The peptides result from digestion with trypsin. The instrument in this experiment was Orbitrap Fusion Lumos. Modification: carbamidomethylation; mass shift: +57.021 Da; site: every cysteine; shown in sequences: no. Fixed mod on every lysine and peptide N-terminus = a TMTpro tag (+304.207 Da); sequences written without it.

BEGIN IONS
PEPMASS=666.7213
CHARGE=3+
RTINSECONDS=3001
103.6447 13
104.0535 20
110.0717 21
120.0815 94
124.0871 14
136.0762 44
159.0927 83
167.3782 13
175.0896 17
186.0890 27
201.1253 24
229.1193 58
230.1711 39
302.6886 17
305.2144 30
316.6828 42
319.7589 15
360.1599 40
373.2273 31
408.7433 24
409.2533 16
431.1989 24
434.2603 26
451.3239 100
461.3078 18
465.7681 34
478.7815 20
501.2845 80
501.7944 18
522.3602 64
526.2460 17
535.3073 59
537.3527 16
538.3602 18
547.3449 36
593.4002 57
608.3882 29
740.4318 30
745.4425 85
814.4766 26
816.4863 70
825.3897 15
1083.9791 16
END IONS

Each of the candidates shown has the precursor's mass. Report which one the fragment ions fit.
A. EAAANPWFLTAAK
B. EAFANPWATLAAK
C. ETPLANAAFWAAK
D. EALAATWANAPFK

C
Ion types: b and y; matched: 4 for A, 4 for B, 7 for C and 2 for D.

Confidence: 0.99
Interpreted peaks: 120.0815 immonium F, 159.0927 immonium W, 186.0890 int(AN), 305.2144 cleaved tag, 434.2603 b1, 451.3239 y1, 522.3602 y2, 535.3073 b2, 593.4002 y3, 745.4425 b4, 816.4863 b5